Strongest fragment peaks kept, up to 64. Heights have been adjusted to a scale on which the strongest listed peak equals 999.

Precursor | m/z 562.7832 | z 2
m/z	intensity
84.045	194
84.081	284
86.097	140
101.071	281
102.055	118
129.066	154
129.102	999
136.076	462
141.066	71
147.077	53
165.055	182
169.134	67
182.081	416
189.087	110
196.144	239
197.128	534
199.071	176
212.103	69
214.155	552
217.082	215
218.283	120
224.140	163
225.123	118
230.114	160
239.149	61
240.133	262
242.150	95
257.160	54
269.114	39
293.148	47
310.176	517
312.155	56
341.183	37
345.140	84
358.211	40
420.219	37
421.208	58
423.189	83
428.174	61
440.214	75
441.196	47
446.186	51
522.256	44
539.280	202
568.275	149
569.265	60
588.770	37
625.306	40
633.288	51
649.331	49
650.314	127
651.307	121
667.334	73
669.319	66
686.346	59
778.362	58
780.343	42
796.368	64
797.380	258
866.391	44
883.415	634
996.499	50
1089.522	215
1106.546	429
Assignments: immonium E-H2O at 84.045 | immonium K-NH3 at 84.081 | immonium L/I at 86.097 | a1 at 101.071 | immonium E at 102.055 | immonium Y at 136.076 | y1 at 182.081 | internal SE-CO at 189.087 | internal SE-H2O at 199.071 | internal QT-H2O at 212.103 | a2 at 214.155 | internal SE at 217.082 | b2-H2O at 224.140 | b2-NH3 at 225.123 | internal QT at 230.114 | b2 at 242.150 | internal QK at 257.160 | y2-NH3 at 293.148 | y2 at 310.176 | b3-NH3 at 312.155 | internal SEQ at 345.140 | internal TQK at 358.211 | y3-NH3 at 421.208 | b4-H2O at 440.214 | b4-NH3 at 441.196 | internal SEQT at 446.186 | y4-NH3 at 522.256 | y4 at 539.280 | b5-H2O at 568.275 | y5-H2O at 649.331 | y5-NH3 at 650.314 | y5 at 667.334 | b6-H2O at 669.319 | y6-H2O at 778.362 | b7-H2O at 797.380 | y7-NH3 at 866.391 | y7 at 883.415 | y8 at 996.499
Interpretation: QLSEQTQKY (prob. 0.99)
Modified residues: none; Chemical formula: C48H77N13O18; Calculated monoisotopic mass: 1123.5510 Da; Cleavages seen: 6 of 8; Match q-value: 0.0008; From protein: Uveal autoantigen with coiled-coil domains and ankyrin repeats (UACA, Q9BZF9); Residues: 1008-1016; Organism: Homo sapiens; Neutral mass: 1123.552 Da; Residues whose order the peaks leave open: S3-E4, T6-Q7

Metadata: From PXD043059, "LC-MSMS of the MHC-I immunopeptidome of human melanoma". The biological material was derived from Homo sapiens. Conditions of this sample: extract: MHC class I immunoprecipitated peptides. The samples were not digested with a protease. Note that the instrument was orbitrap.